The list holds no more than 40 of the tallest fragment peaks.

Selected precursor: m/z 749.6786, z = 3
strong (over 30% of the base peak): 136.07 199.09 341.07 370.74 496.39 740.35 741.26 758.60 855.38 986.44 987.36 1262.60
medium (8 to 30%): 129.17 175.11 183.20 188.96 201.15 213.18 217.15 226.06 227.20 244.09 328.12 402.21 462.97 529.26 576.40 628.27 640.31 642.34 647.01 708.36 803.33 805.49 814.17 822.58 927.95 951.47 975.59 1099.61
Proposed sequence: DTEPQDPAMYLMDPFALHR
Conf.: 99%
Not ruled out: nothing close
Mods: none; Elemental formula: C99H147N25O31S2; Monoisotopic mass: 2246.0136 Da; Cleavages seen: 11 of 18; Measured neutral mass: 2246.014 Da; Stretches of unproven order: D1-T2, P4-M9, L17-H18
Annotated peaks: 136.07 immonium Y, 175.11 y1, 199.09 b2-18, 213.18 y3^2, 217.15 b2, 328.12 b3-18, 370.74 y6^2, 496.39 y4, 740.35 y6, 741.26 y6+i, 803.33 b14^2, 855.38 y7, 951.47 y16^2, 986.44 y8, 1099.61 y9, 1262.60 y10

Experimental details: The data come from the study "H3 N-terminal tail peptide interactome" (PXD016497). Source species: Xenopus laevis. Protease: trypsin. Instrument = Orbitrap Fusion; fragmentation = HCD. Fragment m/z values are accurate only to about 0.5.